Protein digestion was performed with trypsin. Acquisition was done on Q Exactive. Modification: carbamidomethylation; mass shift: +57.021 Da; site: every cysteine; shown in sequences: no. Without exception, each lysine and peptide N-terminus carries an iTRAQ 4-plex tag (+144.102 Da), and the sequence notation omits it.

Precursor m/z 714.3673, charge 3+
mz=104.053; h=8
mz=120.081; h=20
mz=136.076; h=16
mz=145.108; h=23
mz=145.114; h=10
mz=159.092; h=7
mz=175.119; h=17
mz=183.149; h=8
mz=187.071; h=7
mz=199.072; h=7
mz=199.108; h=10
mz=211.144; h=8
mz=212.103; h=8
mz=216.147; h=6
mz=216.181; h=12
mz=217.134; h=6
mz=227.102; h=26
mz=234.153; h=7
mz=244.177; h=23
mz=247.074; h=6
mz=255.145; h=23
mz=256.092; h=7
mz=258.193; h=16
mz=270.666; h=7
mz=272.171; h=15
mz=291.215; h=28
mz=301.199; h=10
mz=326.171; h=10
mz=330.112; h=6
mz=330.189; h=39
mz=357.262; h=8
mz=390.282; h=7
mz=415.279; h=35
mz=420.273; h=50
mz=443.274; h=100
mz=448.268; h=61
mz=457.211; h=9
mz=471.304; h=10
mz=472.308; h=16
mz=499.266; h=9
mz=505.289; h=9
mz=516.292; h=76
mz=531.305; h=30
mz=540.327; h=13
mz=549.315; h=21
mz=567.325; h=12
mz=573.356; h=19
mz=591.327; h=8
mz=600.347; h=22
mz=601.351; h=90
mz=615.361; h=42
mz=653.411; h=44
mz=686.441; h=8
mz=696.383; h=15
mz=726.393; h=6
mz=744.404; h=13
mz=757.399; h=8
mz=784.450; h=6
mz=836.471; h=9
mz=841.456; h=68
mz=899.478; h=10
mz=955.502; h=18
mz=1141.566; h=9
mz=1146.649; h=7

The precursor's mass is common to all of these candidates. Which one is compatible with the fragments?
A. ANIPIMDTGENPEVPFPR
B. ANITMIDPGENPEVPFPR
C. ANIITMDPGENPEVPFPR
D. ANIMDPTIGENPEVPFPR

Option: A; peptide: ANIPIMDTGENPEVPFPR. Looking at matched b and y ions, we get 15 for A, 11 for B, 11 for C and 11 for D.

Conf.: almost certain
Labelled peaks: y1 at 175.119 | y2 at 272.171 | y4 at 516.292 | y5 at 615.361 | y6 at 744.404 | y7 at 841.456 | y8 at 955.502 | y10 at 1141.566 | b1 at 216.147 | b2 at 330.189 | b3 at 443.274 | b4 at 540.327 | b5 at 653.411 | b6 at 784.450 | b7 at 899.478 | y2-NH3 at 255.145 | y4-NH3 at 499.266 | y6-H2O at 726.393 | a3 at 415.279 | int IP-CO at 183.149 | int GE at 187.071 | int PE-CO at 199.108 | int IP at 211.144 | int NP at 212.103 | int PE at 227.102 | int MD at 247.074 | int PEV at 326.171 | int PIMD at 457.211 | imm(M) at 104.053 | imm(F) at 120.081 | whole tag at 145.108